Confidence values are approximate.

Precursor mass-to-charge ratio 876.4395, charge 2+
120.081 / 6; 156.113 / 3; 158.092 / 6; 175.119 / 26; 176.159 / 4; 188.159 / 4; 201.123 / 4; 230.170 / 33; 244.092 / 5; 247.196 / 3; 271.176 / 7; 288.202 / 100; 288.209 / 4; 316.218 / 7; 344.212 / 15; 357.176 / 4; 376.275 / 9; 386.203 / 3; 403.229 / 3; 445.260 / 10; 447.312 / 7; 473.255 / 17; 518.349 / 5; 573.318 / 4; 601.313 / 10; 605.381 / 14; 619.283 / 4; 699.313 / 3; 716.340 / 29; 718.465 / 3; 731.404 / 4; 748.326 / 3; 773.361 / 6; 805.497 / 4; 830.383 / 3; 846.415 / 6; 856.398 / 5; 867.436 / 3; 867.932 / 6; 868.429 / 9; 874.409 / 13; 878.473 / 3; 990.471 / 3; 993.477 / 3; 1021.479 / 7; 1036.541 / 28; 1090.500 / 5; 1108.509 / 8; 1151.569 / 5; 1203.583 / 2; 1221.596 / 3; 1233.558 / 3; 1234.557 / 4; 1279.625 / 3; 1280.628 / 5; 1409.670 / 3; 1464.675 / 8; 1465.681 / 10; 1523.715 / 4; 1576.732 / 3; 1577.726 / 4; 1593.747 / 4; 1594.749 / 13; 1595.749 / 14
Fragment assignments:
y1 175.119
y2 288.202
y3 403.229
y6 731.404
y7 878.473
y9 1036.541
y10 1151.569
y11 1279.625
b1 344.212
b2 473.255
b3 601.313
b4 716.340
b5 773.361
b6 874.409
b7 1021.479
b8 1108.509
b9 1221.596
b11 1464.675
y1-NH3 158.092
y2-NH3 271.176
y3-NH3 386.203
b4-NH3 699.313
b6-H2O 856.398
b8-H2O 1090.500
b9-H2O 1203.583
a1 316.218
a2 445.260
a3 573.318
a6 846.415
a7 993.477
p-H2O 2+ 867.436
p-NH3 2+ 867.932
int. SL 201.123
int. QD 244.092
int. LQD 357.176
imm. F 120.081
whole tag 230.170
p-NH3 2+ isotope 868.429
y11 isotope 1280.628
b11 isotope 1465.681
Match: (+229.16)-NEQDGTFSLQDLR [very high]
PTMs: a TMT 6/10/11-plex tag on the N-terminus
Monoisotopic mass: 1750.8689 Da
Intensity explained: 78%
Cleavages seen: 12 of 12
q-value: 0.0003
Protein: LD34157p (Dmel\CG10184, Q9VCK6)
Position in protein: 111-123
Organism: Drosophila melanogaster

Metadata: The sample derives from Drosophila melanogaster. Sample conditions: run type: fraction series; strain: w1118; material: thorax (skeletal muscle), male; mixed conditions: age 1 week and 8 weeks; fraction: 4. The protease here was trypsin. Acquired on Orbitrap Fusion with HCD.